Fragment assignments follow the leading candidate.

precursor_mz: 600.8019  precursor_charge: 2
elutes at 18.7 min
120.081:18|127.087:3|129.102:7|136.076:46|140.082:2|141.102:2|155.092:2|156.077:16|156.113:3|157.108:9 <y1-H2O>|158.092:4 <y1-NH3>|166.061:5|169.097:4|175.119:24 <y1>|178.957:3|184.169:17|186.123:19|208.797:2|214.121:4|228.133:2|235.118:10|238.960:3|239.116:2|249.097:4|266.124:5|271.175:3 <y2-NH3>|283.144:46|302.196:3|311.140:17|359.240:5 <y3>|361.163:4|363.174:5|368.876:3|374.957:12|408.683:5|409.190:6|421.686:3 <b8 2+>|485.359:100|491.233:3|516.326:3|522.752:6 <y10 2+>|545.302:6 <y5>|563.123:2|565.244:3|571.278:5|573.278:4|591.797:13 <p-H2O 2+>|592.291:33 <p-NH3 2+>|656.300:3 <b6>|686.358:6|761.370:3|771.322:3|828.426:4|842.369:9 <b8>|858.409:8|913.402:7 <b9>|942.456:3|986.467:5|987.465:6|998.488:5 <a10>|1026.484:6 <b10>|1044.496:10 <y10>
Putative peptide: RPGESEGEALR (prob. 99%)
Molecular formula: C48H81N17O19
Backbone bonds with an ion: 5 of 10
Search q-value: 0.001
Species: Salpingoeca rosetta
Precursor neutral mass: 1199.589 Da
Order taken from the database: P2-E6, G7-E8

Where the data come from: The digestion used trypsin.